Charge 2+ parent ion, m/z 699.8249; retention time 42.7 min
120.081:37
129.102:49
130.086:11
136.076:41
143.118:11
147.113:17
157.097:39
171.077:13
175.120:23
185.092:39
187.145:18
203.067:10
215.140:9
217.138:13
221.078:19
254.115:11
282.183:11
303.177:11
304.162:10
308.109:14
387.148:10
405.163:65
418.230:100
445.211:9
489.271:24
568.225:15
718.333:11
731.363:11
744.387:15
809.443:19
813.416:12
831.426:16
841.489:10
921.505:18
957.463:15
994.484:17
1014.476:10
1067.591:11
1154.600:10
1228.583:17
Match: SPPSYSVLYPSSD - 98%
Molecular formula: C63H91N13O23 | Calculated mass: 1397.6351 Da | Mass error: +0.1 ppm | Intensity explained: 39% | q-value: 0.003 | Protein match: Synaptopodin (SYNPO, Q8N3V7) | Cleavage: one end was not made by the enzyme | Stretches of unproven order: S1-P2, P3-V7, S12-D13
Peak assignments:
* 136.08 = imm(Y)
* 157.10 = a2
* 185.09 = b2
* 203.07 = y2-18
* 221.08 = y2
* 308.11 = y3
* 387.15 = y4-18
* 405.16 = y4
* 445.21 = internal PPSY
* 568.23 = y5
* 718.33 = b7
* 813.42 = b8-18
* 831.43 = b8
* 994.48 = b9

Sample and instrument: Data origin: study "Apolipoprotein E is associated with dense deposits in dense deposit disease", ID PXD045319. Species sampled: Homo sapiens. Conditions of this sample: material: laser-microdissected glomeruli (FFPE kidney biopsy). Digest: trypsin.